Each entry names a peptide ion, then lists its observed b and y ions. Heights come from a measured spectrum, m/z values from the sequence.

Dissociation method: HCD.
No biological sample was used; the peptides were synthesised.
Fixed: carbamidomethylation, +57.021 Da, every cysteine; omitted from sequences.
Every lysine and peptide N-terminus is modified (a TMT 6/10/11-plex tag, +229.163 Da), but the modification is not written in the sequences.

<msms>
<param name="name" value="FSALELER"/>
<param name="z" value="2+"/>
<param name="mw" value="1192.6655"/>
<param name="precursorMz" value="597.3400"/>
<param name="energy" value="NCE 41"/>
<x>175.119 304.162 377.239 417.246 464.271 535.308 546.288 648.392 659.372 730.409 777.434 817.441 890.518</x>
<int>100 8 19 33 24 64 6 54 6 8 81 23 12</int>
<annotation>"y1" "y2" "b1" "y3" "b2" "b3" "y4" "b4" "y5" "y6" "b5" "y7" "b6"</annotation>
</msms>

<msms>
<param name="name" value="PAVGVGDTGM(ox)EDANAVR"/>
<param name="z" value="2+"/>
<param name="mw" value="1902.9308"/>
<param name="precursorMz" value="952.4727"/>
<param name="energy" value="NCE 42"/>
<x>175.119 274.187 327.223 345.224 398.260 459.267 497.328 530.305 554.350 645.331 653.418 710.440 774.374 825.467 926.514 983.536</x>
<int>57 8 6 9 100 6 41 100 38 12 17 6 7 18 4 6</int>
<annotation>"y1" "y2" "b1" "y3" "b2" "y4" "b3" "y5" "b4" "y6" "b5" "b6" "y7" "b7" "b8" "b9"</annotation>
</msms>

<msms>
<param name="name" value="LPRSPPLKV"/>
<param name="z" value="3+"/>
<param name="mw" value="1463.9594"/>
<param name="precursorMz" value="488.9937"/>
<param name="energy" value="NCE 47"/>
<x>118.086 298.708 342.224 343.254 390.750 391.771 439.276 475.344 495.819 561.863 588.428 596.408 685.481 782.534 869.566 990.630</x>
<int>1 47 4 100 2 6 8 30 3 4 16 5 28 10 3 2</int>
<annotation>"y1" "b3++" "b4++" "b1" "b5++" "y5++" "b6++" "y2" "b7++" "y8++" "y3" "b3" "y4" "y5" "y6" "b7"</annotation>
</msms>

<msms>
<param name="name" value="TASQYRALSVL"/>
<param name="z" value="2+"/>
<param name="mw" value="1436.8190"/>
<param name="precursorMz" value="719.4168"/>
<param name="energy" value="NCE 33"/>
<x>132.102 231.170 318.202 331.218 402.255 468.759 489.287 504.277 560.819 604.335 617.346 653.869 658.425 780.409 821.488 949.547 1036.579 1107.616 1207.663</x>
<int>5 14 3 35 20 39 10 13 28 71 35 100 6 13 6 5 14 24 4</int>
<annotation>"y1" "y2" "y3" "b1" "b2" "b6++" "b3" "b7++" "b8++" "b9++" "b4" "b10++" "y6" "b5" "y7" "y8" "y9" "y10" "b9"</annotation>
</msms>

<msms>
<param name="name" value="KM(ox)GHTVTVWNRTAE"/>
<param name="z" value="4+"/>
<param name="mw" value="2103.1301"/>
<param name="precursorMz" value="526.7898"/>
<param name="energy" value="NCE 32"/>
<x>148.060 219.098 310.186 343.869 376.892 388.688 396.246 410.574 443.597 464.776 476.246 505.623 515.299 564.834 590.289 615.357 653.033 664.892 759.362 776.369 875.437 976.485 1075.553</x>
<int>19 3 25 67 11 6 6 22 3 75 8 3 64 28 50 33 6 8 3 100 28 58 3</int>
<annotation>"y1" "y2" "b4+++" "b5+++" "b6+++" "y6++" "b3++" "b7+++" "b8+++" "b4++" "y4" "b9+++" "b5++" "b6++" "y5" "b7++" "b13+++" "b8++" "y13++" "y6" "y7" "y8" "y9"</annotation>
</msms>

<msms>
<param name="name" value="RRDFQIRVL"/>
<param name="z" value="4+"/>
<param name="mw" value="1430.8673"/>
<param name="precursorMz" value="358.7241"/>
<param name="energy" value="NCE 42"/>
<x>132.102 181.462 193.639 219.805 231.170 250.681 268.827 271.690 311.514 329.203 349.208 386.271 387.271 402.738 445.758 466.767 500.355 523.309 523.809 628.414 775.482</x>
<int>20 32 18 100 10 43 8 20 25 22 2 22 83 73 8 25 32 18 12 5 8</int>
<annotation>"y1" "b2+++" "b1++" "b3+++" "y2" "y4++" "b4+++" "b2++" "b5+++" "b3++" "b6+++" "b1" "y3" "b4++" "y7++" "b5++" "y4" "b6++" "y8++" "y5" "y6"</annotation>
</msms>

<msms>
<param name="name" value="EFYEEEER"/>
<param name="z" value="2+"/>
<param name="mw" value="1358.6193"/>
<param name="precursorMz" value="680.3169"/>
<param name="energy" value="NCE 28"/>
<x>175.119 304.162 359.213 433.204 506.281 562.247 669.345 691.289 798.387 854.353 927.430 1001.421 1056.472 1185.515</x>
<int>94 100 52 28 45 28 44 9 69 17 65 45 52 26</int>
<annotation>"y1" "y2" "b1" "y3" "b2" "y4" "b3" "y5" "b4" "y6" "b5" "y7" "b6" "b7"</annotation>
</msms>

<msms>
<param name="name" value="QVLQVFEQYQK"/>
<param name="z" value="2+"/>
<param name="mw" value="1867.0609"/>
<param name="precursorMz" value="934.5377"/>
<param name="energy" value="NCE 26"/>
<x>358.229 376.276 457.297 504.334 570.381 667.398 698.440 795.456 797.508 924.499 944.577 1071.567 1073.619 1170.636 1201.678 1298.694 1364.741 1411.778 1492.800 1510.847</x>
<int>94 66 100 44 85 44 89 47 92 44 36 93 38 51 25 52 19 54 20 41</int>
<annotation>"b1" "y1" "b2" "y2" "b3" "y3" "b4" "y4" "b5" "y5" "b6" "y6" "b7" "y7" "b8" "y8" "b9" "y9" "b10" "y10"</annotation>
</msms>